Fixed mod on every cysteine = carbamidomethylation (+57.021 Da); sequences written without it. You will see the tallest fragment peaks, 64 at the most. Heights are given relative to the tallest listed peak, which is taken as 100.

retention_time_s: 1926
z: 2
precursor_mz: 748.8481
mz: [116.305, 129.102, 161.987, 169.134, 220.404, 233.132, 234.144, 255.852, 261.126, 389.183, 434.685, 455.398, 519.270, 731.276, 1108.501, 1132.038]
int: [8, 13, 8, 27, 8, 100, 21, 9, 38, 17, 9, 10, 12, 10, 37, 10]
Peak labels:
y2 +SK 234.144
y5 +GLD 519.270
y11 1108.501
b2 +M(ox)L 261.126
b3 +Q 389.183
y1-18 129.102
a2 233.132
Suggested sequence: M(ox)LQTGDNTTGLDSK
Estimated confidence: 90%
Modifications: oxidation on M1
Backbone bonds with an ion: 4 of 13
Precursor neutral mass: 1495.682 Da

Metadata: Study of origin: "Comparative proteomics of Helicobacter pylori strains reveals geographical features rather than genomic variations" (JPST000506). Protease used: trypsin.